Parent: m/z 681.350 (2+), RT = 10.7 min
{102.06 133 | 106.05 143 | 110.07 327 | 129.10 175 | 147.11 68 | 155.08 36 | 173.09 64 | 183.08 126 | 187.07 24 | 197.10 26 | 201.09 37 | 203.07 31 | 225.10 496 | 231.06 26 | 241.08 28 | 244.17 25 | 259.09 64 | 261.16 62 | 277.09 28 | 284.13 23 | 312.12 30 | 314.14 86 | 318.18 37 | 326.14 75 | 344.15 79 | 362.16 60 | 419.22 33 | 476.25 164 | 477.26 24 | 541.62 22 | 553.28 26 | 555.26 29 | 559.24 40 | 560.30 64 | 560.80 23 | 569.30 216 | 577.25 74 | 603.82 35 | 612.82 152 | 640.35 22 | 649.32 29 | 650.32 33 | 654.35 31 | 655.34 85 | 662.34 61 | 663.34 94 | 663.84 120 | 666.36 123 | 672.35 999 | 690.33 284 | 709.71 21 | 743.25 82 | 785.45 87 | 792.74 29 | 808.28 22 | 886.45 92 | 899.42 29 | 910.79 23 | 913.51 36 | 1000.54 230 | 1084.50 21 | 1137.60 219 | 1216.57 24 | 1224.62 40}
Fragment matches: 147.11 (y_1), 261.16 (y_2), 318.18 (y_3), 419.22 (y_4), 476.25 (y_5), 785.45 (y_8), 913.51 (y_9), 1000.54 (y_10), 1137.60 (y_11), 569.30 (y_11^2), 1224.62 (y_12), 612.82 (y_12^2), 225.10 (b_2), 362.16 (b_3), 577.25 (b_5), 690.33 (b_6), 886.45 (b_8), 129.10 (y_1-H2O), 654.35 (y_7-H2O), 655.34 (y_7-NH3), 560.30 (y_11-H2O^2), 560.80 (y_11-NH3^2), 344.15 (b_3-H2O), 559.24 (b_5-H2O), 197.10 (a_2), 110.07 (imm(H))
Candidate: HSHSQLPVGTGNK
P(correct): 99%
Modifications: none
Molecular formula: C57H92N20O19
Theoretical neutral mass: 1360.6848 Da
Bonds covered: 11 of 12
Organism: Homo sapiens
Observed mass: 1360.685 Da

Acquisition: This sample is of Homo sapiens origin. Recorded for this sample: strain: U2OS; treatment: hydroxyurea; time: 2 h; extract: His10-SUMO-2 conjugate purification (denaturing). Proteins were digested with trypsin. Fragmentation = HCD.